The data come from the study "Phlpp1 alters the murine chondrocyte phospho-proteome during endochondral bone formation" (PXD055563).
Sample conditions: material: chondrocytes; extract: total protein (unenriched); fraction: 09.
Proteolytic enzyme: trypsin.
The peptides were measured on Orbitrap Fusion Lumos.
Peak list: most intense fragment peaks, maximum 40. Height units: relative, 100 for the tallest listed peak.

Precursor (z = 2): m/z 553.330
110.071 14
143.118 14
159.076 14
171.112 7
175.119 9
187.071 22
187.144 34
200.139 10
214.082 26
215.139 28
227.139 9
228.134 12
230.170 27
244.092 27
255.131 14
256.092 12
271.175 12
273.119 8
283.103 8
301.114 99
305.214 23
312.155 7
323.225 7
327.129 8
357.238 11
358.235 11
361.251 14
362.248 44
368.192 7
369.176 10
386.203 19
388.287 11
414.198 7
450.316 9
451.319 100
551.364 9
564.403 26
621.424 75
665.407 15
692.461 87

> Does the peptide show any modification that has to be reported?
Yes, it is modified: a TMTpro tag on K9.

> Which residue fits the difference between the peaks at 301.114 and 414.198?
Spacing 113.084 -> leucine or isoleucine (L/I), residue mass 113.084.

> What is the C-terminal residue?
K (lysine).

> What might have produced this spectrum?
DAGGIAGLK(tmtpro)
Confidence: confident

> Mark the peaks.
451.319 (y1+) | 301.114 (b4+) | 692.461 (y4+) | 621.424 (y3+) | 244.092 (b3+) | 564.403 (y2+) | 305.214 (intact tag) | 187.071 (b2+) | 386.203 (a5+) | 159.076 (a2+) | 143.118 (internal-GI-CO) | 228.134 (internal-GGI) | 283.103 (b4-H2O+) | 273.119 (a4+) | 414.198 (b5+) | 171.112 (internal-GI)